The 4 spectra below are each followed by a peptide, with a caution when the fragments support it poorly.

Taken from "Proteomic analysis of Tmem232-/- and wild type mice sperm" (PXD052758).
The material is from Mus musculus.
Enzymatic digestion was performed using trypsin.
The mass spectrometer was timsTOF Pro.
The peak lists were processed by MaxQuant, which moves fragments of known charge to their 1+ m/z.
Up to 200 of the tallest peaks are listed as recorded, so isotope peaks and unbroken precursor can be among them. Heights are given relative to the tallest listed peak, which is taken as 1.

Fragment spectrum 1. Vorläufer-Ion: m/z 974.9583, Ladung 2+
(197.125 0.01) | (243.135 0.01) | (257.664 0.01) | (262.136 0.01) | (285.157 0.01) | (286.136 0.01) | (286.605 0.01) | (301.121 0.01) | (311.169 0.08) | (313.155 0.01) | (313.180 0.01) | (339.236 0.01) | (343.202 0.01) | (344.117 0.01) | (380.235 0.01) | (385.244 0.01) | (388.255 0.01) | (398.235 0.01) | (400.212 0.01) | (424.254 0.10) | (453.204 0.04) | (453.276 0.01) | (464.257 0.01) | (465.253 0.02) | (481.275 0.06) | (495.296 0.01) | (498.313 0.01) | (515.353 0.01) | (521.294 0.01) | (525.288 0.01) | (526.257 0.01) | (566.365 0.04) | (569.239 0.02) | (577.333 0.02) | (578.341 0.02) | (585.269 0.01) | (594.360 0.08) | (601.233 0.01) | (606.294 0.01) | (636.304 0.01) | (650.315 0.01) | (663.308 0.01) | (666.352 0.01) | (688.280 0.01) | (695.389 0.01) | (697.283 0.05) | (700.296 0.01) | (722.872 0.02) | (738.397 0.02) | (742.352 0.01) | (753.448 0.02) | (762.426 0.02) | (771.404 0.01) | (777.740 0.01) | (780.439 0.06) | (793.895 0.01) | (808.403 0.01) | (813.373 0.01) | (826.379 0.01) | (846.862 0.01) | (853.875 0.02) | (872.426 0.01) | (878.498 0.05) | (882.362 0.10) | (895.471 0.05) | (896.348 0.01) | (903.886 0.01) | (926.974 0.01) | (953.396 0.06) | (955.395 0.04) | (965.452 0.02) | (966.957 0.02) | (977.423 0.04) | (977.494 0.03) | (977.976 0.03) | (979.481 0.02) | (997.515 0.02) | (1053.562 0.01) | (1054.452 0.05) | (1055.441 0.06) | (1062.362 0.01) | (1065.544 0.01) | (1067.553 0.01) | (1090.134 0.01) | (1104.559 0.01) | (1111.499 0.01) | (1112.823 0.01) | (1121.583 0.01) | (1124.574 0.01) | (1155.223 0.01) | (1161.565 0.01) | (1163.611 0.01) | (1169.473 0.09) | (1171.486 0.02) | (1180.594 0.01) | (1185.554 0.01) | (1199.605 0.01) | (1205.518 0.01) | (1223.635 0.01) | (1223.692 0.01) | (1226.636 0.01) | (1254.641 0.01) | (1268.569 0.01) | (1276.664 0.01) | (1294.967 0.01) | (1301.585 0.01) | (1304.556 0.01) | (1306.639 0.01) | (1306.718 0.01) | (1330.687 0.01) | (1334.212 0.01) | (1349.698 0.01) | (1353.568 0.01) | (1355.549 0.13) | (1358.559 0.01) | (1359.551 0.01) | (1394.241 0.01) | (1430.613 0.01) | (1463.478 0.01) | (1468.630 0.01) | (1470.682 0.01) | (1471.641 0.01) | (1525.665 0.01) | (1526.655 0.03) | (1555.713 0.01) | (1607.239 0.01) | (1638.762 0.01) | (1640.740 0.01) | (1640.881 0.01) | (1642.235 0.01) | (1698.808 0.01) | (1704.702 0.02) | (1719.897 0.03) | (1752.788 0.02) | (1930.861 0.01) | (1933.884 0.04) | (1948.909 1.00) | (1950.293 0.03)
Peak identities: -
Best match: unknown

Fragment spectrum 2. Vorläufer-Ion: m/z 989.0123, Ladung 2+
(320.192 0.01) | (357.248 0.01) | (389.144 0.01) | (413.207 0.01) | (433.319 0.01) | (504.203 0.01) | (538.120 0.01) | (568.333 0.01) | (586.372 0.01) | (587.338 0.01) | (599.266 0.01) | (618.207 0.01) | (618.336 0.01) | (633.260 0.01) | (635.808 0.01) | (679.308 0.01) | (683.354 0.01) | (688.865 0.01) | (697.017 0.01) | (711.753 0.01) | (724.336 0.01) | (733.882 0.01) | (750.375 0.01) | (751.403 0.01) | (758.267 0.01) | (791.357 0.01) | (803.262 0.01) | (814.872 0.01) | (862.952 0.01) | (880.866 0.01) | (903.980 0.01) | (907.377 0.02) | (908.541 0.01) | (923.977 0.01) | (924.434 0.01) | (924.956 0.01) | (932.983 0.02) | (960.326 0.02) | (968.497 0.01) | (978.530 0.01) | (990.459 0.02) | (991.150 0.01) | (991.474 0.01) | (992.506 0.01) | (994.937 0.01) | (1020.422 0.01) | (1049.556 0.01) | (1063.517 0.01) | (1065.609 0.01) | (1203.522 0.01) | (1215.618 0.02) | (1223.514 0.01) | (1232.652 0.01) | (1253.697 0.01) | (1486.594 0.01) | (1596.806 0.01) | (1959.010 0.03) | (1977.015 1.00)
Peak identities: -
Best match: no reliable match

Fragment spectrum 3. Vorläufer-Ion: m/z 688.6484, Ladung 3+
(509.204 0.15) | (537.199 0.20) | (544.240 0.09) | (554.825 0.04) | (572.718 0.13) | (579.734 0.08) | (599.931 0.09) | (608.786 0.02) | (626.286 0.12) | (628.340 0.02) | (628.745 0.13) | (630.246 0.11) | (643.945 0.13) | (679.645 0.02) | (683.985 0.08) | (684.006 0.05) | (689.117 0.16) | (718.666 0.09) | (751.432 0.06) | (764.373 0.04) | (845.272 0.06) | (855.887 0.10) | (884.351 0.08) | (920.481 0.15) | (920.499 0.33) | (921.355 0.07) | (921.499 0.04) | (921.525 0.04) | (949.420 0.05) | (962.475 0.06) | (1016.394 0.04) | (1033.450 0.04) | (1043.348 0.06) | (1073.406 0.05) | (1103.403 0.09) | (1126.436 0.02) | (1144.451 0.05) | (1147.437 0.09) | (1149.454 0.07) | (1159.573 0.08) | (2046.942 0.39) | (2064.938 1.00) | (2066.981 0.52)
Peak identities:
920.50: y8+
1144.45: b10+
1126.44: b10-H2O+
921.50: y8+ isotope
Best match: DDDVC(cam)DPVLDKDKIDSSK
How sure: 0.45

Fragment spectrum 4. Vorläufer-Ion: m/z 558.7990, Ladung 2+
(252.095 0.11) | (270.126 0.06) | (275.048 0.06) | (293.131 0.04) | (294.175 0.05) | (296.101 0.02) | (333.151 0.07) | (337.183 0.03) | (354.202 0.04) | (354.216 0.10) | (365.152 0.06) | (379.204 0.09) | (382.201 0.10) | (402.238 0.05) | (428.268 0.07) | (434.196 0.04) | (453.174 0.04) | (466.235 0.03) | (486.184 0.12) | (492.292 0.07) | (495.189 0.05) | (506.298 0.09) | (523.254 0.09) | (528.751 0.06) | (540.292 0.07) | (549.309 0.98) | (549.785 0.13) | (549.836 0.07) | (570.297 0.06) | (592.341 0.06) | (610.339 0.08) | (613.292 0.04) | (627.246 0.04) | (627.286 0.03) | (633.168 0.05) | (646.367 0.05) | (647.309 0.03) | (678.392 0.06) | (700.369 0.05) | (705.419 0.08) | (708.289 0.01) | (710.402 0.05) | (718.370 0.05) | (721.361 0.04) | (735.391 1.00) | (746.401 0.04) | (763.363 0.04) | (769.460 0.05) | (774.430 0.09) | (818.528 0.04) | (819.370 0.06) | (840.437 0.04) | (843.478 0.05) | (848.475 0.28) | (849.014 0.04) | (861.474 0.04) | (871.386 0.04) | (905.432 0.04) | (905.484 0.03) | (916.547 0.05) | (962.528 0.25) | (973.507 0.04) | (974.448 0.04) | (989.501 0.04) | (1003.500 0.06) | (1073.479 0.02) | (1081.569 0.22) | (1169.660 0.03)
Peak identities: -
Best match: no reliable match